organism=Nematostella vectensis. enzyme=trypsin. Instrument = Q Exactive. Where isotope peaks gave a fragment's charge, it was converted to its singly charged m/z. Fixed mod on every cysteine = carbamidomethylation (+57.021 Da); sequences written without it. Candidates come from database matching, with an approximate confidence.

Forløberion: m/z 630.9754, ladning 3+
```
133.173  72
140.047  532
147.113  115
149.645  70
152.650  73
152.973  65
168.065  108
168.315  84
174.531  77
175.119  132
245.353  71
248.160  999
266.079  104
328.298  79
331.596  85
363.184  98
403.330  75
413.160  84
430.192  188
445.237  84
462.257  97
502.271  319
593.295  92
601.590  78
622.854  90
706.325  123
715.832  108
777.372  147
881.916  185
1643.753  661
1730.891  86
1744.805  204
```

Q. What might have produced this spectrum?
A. KGEDKPAMEKAEDVDTK 99%

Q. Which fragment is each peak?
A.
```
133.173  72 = ?
140.047  532 = ?
147.113  115 = y1
149.645  70 = ?
152.650  73 = ?
152.973  65 = ?
168.065  108 = ?
168.315  84 = ?
174.531  77 = ?
175.119  132 = ?
245.353  71 = ?
248.160  999 = y2
266.079  104 = ?
328.298  79 = ?
331.596  85 = ?
363.184  98 = y3
403.330  75 = ?
413.160  84 = ?
430.192  188 = b4
445.237  84 = ?
462.257  97 = y4
502.271  319 = ?
593.295  92 = b11++
601.590  78 = ?
622.854  90 = ?
706.325  123 = y6
715.832  108 = ?
777.372  147 = ?
881.916  185 = y16++
1643.753  661 = b15
1730.891  86 = ?
1744.805  204 = b16
```

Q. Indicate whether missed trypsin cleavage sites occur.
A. 2, namely after K1 and K10.

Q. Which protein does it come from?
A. Histidine kinase/HSP90-like ATPase domain-containing protein (NEMVEDRAFT_v1g181671, A7RT97), residues 800 to 816.

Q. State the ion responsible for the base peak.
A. It is y2 at m/z 248.160: the last 2 residues (TK), charge 1+.